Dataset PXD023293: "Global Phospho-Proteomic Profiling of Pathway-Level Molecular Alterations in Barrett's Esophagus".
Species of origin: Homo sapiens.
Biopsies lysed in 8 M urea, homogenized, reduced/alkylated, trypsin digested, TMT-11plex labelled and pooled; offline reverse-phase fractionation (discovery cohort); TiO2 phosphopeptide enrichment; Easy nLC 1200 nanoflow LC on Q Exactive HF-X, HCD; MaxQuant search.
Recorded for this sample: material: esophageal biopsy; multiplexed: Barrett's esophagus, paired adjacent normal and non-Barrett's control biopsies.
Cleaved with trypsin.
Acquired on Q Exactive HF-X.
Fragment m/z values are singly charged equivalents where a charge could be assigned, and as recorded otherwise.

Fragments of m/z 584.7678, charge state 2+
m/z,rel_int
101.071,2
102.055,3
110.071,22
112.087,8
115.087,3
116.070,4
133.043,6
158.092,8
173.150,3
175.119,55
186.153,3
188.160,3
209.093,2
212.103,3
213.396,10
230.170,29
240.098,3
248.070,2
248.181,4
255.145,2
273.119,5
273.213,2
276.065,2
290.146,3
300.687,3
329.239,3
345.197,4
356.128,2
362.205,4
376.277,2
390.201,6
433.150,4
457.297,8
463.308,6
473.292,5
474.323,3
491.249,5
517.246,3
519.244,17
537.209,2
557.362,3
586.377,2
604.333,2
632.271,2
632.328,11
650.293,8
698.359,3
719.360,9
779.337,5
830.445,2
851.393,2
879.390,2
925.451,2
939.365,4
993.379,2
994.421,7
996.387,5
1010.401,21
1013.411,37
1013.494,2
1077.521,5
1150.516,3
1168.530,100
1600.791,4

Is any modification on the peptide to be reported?
Yes, this peptide has a TMT 6/10/11-plex tag on the N-terminus, carbamidomethylation on C1 and carbamidomethylation on C5.

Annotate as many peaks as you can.
175.119  y1 +R
290.146  y2 +D
537.209  y4 +SC(+57.02)
650.293  y5 +L
779.337  y6 +E
390.201  b1 +(+229.16)-C(+57.02)
519.244  b2 +E
632.328  b3 +L
719.360  b4 +S
879.390  b5 +C(+57.02)
994.421  b6 +D
158.092  y1-NH3
273.119  y2-NH3
433.150  y3-NH3
362.205  a1
491.249  a2
604.333  a3
851.393  a5
1168.530  precursor
102.055  imm. E
112.087  imm. R-NH3
133.043  imm. C(cam)
230.170  tag ion

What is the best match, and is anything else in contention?
(+229.16)-C(+57.02)ELSC(+57.02)DR
P(correct): 0.99

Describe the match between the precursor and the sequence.
Error in ppm: -0.4 (calculated m/z 584.7680).

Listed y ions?
y1, y2, y4, y5 and y6.